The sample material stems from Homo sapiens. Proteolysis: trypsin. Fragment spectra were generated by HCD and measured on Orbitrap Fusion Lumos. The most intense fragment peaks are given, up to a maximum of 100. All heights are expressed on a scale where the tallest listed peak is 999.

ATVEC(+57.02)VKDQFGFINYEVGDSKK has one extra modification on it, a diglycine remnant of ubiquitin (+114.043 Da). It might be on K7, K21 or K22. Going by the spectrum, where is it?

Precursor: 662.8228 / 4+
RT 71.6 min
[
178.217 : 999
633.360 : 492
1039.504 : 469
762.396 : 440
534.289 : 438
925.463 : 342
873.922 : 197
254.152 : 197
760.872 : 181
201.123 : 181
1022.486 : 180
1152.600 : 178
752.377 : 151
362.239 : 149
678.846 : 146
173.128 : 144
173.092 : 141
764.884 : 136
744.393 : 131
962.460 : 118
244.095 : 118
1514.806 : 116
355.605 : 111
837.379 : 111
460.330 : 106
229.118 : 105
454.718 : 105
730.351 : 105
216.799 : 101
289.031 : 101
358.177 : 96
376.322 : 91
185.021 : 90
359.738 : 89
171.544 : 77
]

The modified residue is K7: ATVEC(+57.02)VK(+114.04)DQFGFINYEVGDSKK. There is a fit between y5 at 534.289, y6 at 633.360 and y7 at 762.396 and K7, and none between y5 at 534.289, y6 at 633.360 and y7 at 762.396 and K21. K7, not K22, is consistent with y5 at 534.289, y6 at 633.360 and y7 at 762.396.

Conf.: 0.99
Fragment matches: 173.092 is b2 | 173.128 is int TV-CO | 201.123 is int TV | 229.118 is int VE | 244.095 is int DQ | 254.152 is b3-H2O | 362.239 is y3 | 454.718 is y8-NH3++ | 534.289 is y5 | 633.360 is y6 | 678.846 is y12++ | 744.393 is y7-H2O | 752.377 is y13++ | 762.396 is y7 | 873.922 is y15++ | 925.463 is y8 | 1022.486 is y9-NH3 | 1039.504 is y9 | 1152.600 is y10